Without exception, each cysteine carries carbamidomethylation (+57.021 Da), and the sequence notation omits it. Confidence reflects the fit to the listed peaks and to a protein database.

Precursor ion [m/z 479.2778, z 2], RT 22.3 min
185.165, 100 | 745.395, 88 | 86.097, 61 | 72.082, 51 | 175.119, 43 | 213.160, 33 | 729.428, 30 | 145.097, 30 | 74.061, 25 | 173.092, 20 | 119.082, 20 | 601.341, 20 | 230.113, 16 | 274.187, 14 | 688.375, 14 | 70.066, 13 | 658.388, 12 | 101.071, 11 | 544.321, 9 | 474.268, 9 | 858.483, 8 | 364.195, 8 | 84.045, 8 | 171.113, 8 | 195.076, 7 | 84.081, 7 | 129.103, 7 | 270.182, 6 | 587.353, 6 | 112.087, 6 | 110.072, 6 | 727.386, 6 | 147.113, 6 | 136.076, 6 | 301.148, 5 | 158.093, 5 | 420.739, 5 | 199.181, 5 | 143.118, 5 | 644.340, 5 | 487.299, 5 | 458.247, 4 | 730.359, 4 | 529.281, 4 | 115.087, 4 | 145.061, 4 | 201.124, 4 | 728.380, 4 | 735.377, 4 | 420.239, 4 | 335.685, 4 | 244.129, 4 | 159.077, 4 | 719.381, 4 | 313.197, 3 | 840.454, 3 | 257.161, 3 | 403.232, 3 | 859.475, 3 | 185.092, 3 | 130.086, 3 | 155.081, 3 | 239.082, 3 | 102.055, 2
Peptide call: VLGSGGGGVVR [99%]
Mods: none | Monoisotopic mass: 956.5403 Da | Backbone bonds with an ion: 8 of 10 | Source protein: non-specific serine/threonine protein kinase (FRAAL3292, Q0RKM1) | Neutral mass: 956.541 Da
Ions assigned:
* 72.082 = imm V
* 86.097 = imm L/I
* 112.087 = imm R-17
* 143.118 = internal LG-28
* 145.061 = internal GS
* 158.093 = y1-17
* 171.113 = internal LG
* 175.119 = y1
* 185.165 = a2
* 213.160 = b2
* 257.161 = y2-17
* 270.182 = b3
* 274.187 = y2
* 335.685 = y8-18^2
* 364.195 = y9-18^2
* 420.739 = y10-18^2
* 487.299 = y5
* 544.321 = y6
* 601.341 = y7
* 688.375 = y8
* 727.386 = y9-18
* 745.395 = y9
* 858.483 = y10

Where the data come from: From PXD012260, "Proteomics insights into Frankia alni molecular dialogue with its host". Sample organism: Frankia alni ACN14a. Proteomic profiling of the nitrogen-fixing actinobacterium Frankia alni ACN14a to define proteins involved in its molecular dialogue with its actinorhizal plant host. Sample details: strain: ACN14a. Protease for the digest: trypsin. The experiment used Q Exactive as its mass spectrometer.